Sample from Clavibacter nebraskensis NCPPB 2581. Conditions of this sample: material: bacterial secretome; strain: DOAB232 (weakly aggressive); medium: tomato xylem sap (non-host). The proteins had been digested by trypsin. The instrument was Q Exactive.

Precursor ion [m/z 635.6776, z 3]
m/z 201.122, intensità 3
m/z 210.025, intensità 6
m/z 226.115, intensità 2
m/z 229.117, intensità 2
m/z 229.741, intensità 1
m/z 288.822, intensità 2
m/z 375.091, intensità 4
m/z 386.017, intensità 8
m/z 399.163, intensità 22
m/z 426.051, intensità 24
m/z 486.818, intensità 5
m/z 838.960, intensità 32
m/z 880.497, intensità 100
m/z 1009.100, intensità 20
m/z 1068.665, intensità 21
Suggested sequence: VESGPQADIKPGNNLPLR (confidence 0.60)
Measured neutral mass: 1904.011 Da
Fragment matches: 201.122 [a2] | 229.117 [b2] | 838.960 [y16^2+] | 880.497 [y8]